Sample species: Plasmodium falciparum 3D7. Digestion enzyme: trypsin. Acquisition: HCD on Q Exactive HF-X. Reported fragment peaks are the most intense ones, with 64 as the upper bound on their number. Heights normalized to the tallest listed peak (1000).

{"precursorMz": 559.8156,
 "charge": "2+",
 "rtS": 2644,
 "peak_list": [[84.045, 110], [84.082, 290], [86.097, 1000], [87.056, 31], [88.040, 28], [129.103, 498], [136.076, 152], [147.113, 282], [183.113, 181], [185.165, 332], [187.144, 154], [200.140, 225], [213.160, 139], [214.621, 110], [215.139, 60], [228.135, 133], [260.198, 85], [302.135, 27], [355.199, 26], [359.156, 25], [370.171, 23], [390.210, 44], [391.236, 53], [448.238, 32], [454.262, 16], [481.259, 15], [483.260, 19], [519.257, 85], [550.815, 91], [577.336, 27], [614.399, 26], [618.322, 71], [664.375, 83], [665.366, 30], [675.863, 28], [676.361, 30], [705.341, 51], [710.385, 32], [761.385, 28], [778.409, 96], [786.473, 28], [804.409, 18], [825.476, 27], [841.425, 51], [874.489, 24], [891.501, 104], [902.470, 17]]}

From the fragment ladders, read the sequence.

Precursor m/z 559.8156 at 2+ works out to 1117.617 Da neutral mass.

y series read C-terminus first; origin at water plus a proton (19.018):
y1 147.113: +128.095 = K
y2 260.198: +113.085 = L/I
y3 391.236: +131.038 = M
y5 577.336: +186.100 = perhaps S + V (order unknown)
y6 664.375: +87.039 = S
y7 778.409: +114.034 = N
y8 891.501: +113.092 = L/I
From the final y ion to the whole peptide (MH+): 227.12 = perhaps A + R, or L/I + N, or Q + V (order unknown)

From these steps alone: (227.12 Da)LNS(186.100 Da)MLK. I and L are not distinguished.

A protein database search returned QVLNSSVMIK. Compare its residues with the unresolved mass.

QV weighs 227.127, for the gap of 227.12.
SV weighs 186.100, for the gap of 186.100.
The whole peptide comes to 1117.617 Da, against 1117.617 measured.

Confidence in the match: 99%
What each peak is: 84.045 Imm-Q-NH3, 84.082 Imm-K-NH3, 86.097 Imm-L/I, 87.056 Imm-N, 129.103 y1-H2O, 147.113 y1, 185.165 internal-VL-CO, 200.140 a2, 213.160 internal-VL, 228.135 b2, 260.198 y2, 391.236 y3, 550.815 precursor-H2O 2+, 577.336 y5, 664.375 y6, 710.385 b7-H2O, 761.385 y7-NH3, 778.409 y7, 841.425 b8-H2O, 891.501 y8